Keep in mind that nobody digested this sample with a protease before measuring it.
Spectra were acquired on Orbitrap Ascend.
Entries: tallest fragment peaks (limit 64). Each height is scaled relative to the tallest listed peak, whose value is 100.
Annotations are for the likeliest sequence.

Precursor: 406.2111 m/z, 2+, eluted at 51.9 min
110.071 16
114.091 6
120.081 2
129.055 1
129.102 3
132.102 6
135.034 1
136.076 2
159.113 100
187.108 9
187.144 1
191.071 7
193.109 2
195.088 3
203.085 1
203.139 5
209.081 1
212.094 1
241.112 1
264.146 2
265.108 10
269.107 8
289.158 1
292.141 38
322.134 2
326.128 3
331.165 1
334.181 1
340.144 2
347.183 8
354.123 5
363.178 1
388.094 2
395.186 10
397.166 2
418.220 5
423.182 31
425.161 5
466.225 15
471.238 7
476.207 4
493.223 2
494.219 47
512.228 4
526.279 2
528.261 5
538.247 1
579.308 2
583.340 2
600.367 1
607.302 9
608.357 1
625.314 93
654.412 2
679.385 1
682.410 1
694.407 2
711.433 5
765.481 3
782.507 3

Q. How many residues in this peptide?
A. The peptide is 8 residues long.

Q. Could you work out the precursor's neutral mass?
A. Computed: 810.408 Da. Method: (m/z − 1.00728) × 2.

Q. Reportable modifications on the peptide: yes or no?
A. No, none.

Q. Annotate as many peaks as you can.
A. 132.102 [y1] | 203.139 [y2] | 334.181 [y3] | 471.238 [y4] | 528.261 [y5] | 625.314 [y6] | 187.108 [b2] | 114.091 [y1-H2O] | 159.113 [a2] | 195.088 [int GH] | 203.085 [int MA] | 241.112 [int HM-CO] | 269.107 [int HM] | 292.141 [int PGH] | 326.128 [int GHM] | 340.144 [int HMA] | 397.166 [int GHMA] | 423.182 [int PGHM] | 494.219 [int PGHMA] | 110.071 [imm H]

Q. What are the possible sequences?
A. SVPGHMAL (0.99)

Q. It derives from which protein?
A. Fos-related antigen 2 (FOSL2, P15408), residues 90 to 97.

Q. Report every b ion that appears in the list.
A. b2.

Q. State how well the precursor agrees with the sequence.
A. By calculation the m/z is 406.2102, which means an error of +2.3 ppm.

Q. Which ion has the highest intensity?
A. m/z 159.113, ion a2, the first 2 residues (SV), charge 1+, minus CO.